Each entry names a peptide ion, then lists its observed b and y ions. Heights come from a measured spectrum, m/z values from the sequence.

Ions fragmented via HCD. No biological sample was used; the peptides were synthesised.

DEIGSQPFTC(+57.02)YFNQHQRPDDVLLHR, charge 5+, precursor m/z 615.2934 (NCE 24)
175.119 4 y1
245.077 78 b2
358.161 15 b3
415.182 9 b4
502.214 6 b5
543.285 2 y13(3+)
592.308 6 y14(3+)
624.844 9 y10(2+)
630.273 20 b6
646.662 14 y15(3+)
693.373 9 y11(2+)
700.006 38 y16(3+)
727.326 6 b7
733.689 93 y17(3+)
757.403 4 y12(2+)
782.711 15 y18(3+)
814.424 8 y13(2+)
815.062 100 y19(3+)
887.958 6 y14(2+)
905.766 6 y22(3+)
969.490 11 y15(2+)

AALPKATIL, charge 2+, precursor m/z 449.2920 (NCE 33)
132.102 92 y1
143.081 38 b2
245.186 13 y2
256.166 10 b3
321.713 12 y6(2+)
545.366 11 y5
552.350 13 b6
642.419 100 y6
653.398 51 b7
755.503 10 y7
766.482 9 b8

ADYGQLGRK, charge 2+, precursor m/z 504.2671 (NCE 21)
147.113 1 y1
187.071 2 b2
329.703 1 y6(2+)
350.135 1 b3
360.235 7 y3
411.235 100 y7(2+)
468.749 6 y8(2+)
473.319 7 y4
535.215 1 b5
601.378 3 y5
648.299 2 b6
658.399 13 y6
821.463 4 y7
861.421 2 b8

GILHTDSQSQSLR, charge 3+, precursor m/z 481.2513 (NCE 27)
171.113 12 b2
175.119 12 y1
252.150 4 y4(2+)
284.197 1 b3
288.203 7 y2
295.666 8 y5(2+)
319.169 1 b6(2+)
362.685 7 b7(2+)
375.235 59 y3
403.212 1 y7(2+)
421.256 6 b4
426.714 7 b8(2+)
470.230 13 b9(2+)
503.294 47 y4
522.303 3 b5
579.779 3 y10(2+)
590.326 100 y5
634.318 3 b12(2+)
636.321 12 y11(2+)
637.330 19 b6
718.384 4 y6
724.362 19 b7
805.416 1 y7
852.421 14 b8
939.453 5 b9
1021.491 4 y9

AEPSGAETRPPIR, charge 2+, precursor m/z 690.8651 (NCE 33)
175.119 21 y1
201.087 4 b2
370.232 9 y6(2+)
442.193 3 b5
470.272 1 y8(2+)
482.309 17 y4
498.783 1 y9(2+)
513.230 1 b6
542.299 1 y10(2+)
590.825 100 y11(2+)
638.410 1 y5
642.273 1 b7
655.347 3 y12(2+)
739.457 3 y6
743.321 1 b8
868.500 1 y7
899.422 6 b9
939.537 1 y8
996.559 1 y9
1083.591 1 y10
1180.643 3 y11
1206.611 5 b12

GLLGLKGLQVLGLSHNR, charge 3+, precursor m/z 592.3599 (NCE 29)
171.113 20 b2
175.119 6 y1
213.614 1 y3(2+)
257.130 6 y4(2+)
284.197 8 b3
289.162 6 y2
313.672 5 y5(2+)
341.218 5 b4
342.183 16 y6(2+)
398.725 25 y7(2+)
426.221 9 y3
440.784 15 b9(2+)
448.259 7 y8(2+)
454.302 5 b5
490.319 11 b10(2+)
513.253 31 y4
546.861 3 b11(2+)
575.371 4 b12(2+)
582.397 3 b6
626.337 14 y5
639.419 4 b7
661.389 13 y12(2+)
675.429 1 b14(2+)
683.358 100 y6
717.931 5 y13(2+)
746.441 21 y14(2+)
752.503 10 b8
796.442 37 y7
800.980 2 b16(2+)
880.561 35 b9
895.511 9 y8
979.630 32 b10
1023.569 2 y9
1092.714 5 b11
1149.735 5 b12
1193.675 2 y11
1349.851 1 b14

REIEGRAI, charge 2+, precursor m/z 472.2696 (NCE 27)
132.102 25 y1
203.139 27 y2
286.151 17 b2
371.204 100 b6(2+)
399.235 16 b3
406.722 26 b7(2+)
528.278 90 b4
545.304 13 y5
585.299 14 b5
658.388 38 y6
787.431 55 y7

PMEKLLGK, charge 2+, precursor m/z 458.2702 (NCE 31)
147.113 22 y1
204.134 49 y2
229.101 35 b2
300.165 1 b5(2+)
317.218 35 y3
344.224 1 y6(2+)
356.707 2 b6(2+)
358.143 21 b3
385.217 1 b7(2+)
409.744 13 y7(2+)
430.302 30 y4
486.238 16 b4
558.397 27 y5
599.322 21 b5
687.440 82 y6
712.406 12 b6
769.428 7 b7
818.480 100 y7

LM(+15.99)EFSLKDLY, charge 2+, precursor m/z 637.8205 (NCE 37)
182.081 100 y1
261.127 84 b2
295.165 27 y2
390.169 59 b3
490.742 17 b8(2+)
537.238 7 b4
538.287 85 y4
624.270 7 b5
651.371 22 y5
738.403 26 y6
885.472 17 y7
980.476 28 b8
1014.514 17 y8